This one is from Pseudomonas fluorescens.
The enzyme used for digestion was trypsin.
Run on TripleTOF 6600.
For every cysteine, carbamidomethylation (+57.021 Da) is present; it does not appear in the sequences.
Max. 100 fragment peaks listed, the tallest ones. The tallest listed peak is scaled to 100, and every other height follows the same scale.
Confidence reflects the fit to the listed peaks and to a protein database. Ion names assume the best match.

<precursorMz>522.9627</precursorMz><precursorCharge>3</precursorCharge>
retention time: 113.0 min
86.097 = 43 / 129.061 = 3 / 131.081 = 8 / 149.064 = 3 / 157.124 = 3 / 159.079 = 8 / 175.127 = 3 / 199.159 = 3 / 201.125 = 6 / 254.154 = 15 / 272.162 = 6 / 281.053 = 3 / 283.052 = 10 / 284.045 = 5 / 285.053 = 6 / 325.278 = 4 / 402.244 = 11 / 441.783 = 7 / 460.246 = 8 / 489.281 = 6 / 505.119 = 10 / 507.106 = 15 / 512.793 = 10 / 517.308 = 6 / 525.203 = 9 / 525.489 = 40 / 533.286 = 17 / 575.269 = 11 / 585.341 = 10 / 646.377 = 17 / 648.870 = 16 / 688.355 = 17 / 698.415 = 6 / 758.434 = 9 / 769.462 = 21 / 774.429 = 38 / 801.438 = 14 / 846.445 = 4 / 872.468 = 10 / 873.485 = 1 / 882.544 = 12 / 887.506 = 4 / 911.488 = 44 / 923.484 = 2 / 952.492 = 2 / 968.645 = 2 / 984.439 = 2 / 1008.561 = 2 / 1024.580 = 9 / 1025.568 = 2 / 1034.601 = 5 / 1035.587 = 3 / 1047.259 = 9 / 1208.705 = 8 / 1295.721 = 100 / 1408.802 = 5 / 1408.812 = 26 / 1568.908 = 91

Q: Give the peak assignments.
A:
ion	m/z
y4	402.244
y5 +M	533.286
y6 +L	646.377
y7 +Q	774.429
y8 +H	911.488
y9 +I	1024.580
y9^2	512.793
y11 +AI	1208.705
y12 +S	1295.721
y13 +L	1408.812
b2 +GT	159.079
b3 +L	272.162
b10	1034.601
b3-18	254.154
a2	131.081
int LS	201.125
immonium L/I	86.097

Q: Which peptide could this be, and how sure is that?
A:
1) GTLSAIIHQLMGGLR - 99%

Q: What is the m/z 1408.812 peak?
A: You are looking at y13 at m/z 1408.812, which corresponds to the last 13 residues (LSAIIHQLMGGLR), charge 1+.

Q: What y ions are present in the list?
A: y4, y5, y6, y7, y8, y9, y11, y12 and y13.